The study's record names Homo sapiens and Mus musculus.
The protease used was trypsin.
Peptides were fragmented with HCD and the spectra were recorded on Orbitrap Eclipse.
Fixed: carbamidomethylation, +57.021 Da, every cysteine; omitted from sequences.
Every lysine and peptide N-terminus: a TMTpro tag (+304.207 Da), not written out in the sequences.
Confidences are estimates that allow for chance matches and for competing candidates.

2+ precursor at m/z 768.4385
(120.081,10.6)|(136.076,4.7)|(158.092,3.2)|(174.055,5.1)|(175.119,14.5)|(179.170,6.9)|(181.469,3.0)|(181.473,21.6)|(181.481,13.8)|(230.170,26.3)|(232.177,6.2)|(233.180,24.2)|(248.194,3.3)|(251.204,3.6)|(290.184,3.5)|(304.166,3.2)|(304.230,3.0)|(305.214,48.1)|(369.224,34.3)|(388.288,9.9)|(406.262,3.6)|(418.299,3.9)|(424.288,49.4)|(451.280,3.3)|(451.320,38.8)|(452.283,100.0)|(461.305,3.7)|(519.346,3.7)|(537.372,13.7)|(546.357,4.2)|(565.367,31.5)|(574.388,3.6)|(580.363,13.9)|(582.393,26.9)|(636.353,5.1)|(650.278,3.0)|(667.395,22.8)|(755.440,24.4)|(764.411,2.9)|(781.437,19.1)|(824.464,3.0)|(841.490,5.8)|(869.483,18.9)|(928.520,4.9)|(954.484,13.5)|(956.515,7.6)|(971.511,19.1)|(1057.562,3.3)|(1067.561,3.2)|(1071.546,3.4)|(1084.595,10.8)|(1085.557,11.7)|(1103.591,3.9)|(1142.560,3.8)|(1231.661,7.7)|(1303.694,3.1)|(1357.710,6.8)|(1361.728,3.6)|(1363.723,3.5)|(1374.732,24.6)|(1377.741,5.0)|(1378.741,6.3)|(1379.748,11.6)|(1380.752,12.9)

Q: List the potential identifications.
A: FIW(+3.99)NSEK (highly likely)

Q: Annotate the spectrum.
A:
* 451.320 = y1+
* 580.363 = y2+
* 667.395 = y3+
* 781.437 = y4+
* 971.511 = y5+
* 1084.595 = y6+
* 452.283 = b1+
* 565.367 = b2+
* 755.440 = b3+
* 869.483 = b4+
* 956.515 = b5+
* 1085.557 = b6+
* 764.411 = y4-NH3+
* 954.484 = y5-NH3+
* 424.288 = a1+
* 537.372 = a2+
* 841.490 = a4+
* 928.520 = a5+
* 1057.562 = a6+
* 304.166 = internal IW(+3.99)
* 120.081 = imm F
* 305.214 = intact tag

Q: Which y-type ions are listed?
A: y1, y2, y3, y4, y5 and y6.

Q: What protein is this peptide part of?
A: Sodium/potassium-transporting ATPase subunit beta-1 (ATP1B1, P05026, Homo sapiens), residues 15 to 21; number of other genes with the same peptide: 1.